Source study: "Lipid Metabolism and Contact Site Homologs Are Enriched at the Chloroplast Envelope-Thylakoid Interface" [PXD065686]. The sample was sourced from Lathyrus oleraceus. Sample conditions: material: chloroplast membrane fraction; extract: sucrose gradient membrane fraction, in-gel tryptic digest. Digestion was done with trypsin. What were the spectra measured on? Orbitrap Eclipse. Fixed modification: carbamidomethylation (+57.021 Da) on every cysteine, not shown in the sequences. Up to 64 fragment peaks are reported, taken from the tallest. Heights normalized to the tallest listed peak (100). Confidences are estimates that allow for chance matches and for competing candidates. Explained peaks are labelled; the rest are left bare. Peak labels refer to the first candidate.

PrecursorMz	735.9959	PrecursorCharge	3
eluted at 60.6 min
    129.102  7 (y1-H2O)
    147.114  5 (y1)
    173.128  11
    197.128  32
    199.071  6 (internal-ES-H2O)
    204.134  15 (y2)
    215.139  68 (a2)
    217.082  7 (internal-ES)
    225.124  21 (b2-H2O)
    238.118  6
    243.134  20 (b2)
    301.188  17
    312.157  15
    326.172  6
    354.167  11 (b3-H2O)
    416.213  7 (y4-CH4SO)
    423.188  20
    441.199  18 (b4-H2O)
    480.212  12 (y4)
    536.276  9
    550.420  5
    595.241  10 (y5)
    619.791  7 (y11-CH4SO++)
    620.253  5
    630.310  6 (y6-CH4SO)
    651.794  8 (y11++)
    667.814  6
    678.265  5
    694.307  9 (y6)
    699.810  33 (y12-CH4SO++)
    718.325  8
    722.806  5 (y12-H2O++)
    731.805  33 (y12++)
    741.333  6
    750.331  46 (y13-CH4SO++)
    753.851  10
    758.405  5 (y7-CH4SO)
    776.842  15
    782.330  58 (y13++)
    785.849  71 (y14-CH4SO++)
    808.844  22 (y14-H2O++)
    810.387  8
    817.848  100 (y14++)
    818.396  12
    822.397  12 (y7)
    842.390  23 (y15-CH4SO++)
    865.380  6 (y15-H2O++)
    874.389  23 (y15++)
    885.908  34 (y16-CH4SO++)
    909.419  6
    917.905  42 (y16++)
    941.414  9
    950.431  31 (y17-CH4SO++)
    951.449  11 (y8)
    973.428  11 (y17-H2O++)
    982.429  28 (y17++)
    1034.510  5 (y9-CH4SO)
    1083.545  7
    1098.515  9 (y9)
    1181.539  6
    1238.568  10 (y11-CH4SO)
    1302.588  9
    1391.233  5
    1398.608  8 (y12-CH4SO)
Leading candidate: ELESLATCGM[Oxidation]FEKVDM[Oxidation]EGK
Confidence: confident, 99%
PTMs: oxidation on M10 and oxidation on M16 | Molecular formula: C91H148N22O35S3 | Calculated monoisotopic mass: 2204.9640 Da | Matched intensity: 78% | Bonds covered: 15 of 18 | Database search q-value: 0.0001